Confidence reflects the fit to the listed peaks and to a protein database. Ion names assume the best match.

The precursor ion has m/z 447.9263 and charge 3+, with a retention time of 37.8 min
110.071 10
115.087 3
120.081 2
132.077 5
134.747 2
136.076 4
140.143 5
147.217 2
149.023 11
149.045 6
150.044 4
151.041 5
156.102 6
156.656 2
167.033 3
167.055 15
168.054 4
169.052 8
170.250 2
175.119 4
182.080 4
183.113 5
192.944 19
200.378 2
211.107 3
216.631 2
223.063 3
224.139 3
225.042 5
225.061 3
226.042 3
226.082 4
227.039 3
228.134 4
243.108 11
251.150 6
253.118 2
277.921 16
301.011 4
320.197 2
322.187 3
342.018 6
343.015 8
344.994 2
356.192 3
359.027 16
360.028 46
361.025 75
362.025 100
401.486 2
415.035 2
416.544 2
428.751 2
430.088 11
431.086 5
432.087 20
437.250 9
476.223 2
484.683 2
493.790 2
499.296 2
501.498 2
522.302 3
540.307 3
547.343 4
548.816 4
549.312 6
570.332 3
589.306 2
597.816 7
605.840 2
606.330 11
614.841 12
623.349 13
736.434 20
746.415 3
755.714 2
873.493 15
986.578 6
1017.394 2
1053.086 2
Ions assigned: y5 at 736.434, y6 at 873.493, y4 at 623.349, y9^2+ at 614.841, b5 at 606.330, immonium H at 110.071, y6^2+ at 437.250, y8-17^2+ at 549.312, y7 at 986.578, y8-18^2+ at 548.816, y1 at 175.119, b2 at 228.134, y2 at 322.187, y3 at 522.302, b3 at 356.192, b2-17 at 211.107, y9-18^2+ at 605.840, b5-17 at 589.306, y7^2+ at 493.790, immonium F at 120.081
Possible peptides:
* LNQLHLTK[+72.0211]FR: very likely, 90%
Chemical formula: C61H100N18O16
Theoretical neutral mass: 1340.7565 Da
Share of listed intensity explained: 21%
Bond coverage: 9 of 9
Observed mass: 1340.757 Da

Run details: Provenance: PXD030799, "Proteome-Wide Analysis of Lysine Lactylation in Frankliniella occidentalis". The sample originates from Frankliniella sp. BIOUG14947-G11. Conditions of this sample: material: whole insect; extract: anti-lactyllysine immunoaffinity enrichment. Digestion of the proteins employed trypsin. Which instrument and fragmentation? Q Exactive HF and HCD.